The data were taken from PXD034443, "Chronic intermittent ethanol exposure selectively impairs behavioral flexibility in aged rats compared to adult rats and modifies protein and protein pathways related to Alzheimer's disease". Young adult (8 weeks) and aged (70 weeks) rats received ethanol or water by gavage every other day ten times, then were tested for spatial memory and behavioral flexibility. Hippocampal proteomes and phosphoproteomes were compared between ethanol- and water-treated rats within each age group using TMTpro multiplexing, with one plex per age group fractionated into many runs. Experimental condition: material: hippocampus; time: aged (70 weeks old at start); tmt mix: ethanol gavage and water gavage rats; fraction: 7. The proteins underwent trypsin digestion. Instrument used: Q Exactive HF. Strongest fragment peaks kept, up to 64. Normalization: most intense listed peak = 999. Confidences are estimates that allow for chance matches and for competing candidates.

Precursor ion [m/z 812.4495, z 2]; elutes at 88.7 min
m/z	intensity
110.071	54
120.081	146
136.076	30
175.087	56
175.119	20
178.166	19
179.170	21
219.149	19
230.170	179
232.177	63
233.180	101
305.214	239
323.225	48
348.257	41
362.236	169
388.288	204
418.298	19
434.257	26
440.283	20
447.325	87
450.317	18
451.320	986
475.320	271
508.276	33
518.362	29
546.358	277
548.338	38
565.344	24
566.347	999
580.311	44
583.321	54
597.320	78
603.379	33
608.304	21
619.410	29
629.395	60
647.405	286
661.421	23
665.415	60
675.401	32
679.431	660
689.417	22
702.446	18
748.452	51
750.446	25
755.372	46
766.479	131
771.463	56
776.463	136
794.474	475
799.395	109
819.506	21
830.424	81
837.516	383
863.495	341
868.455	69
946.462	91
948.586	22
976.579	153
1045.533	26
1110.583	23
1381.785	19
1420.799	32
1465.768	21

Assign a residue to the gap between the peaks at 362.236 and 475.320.
Delta = 113.084; match: leucine or isoleucine (L/I) (residue mass 113.084).

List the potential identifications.
[TMTpro]-GLATFC[Trioxidation]LDK[TMTpro] 90%

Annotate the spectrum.
451.320 [y(1) +K[TMTpro]], 566.347 [y(2) +D], 679.431 [y(3) +L], 830.424 [y(4) +C[Trioxidation]], 362.236 [b(1) +[TMTpro]-G], 475.320 [b(2) +L], 546.358 [b(3) +A], 647.405 [b(4) +T], 794.474 [b(5) +F], 548.338 [y(2)-H2O], 661.421 [y(3)-H2O], 629.395 [b(4)-H2O], 776.463 [b(5)-H2O], 447.325 [a(2)], 518.362 [a(3)], 619.410 [a(4)], 766.479 [a(5)], 120.081 [immonium F], 305.214 [tag ion]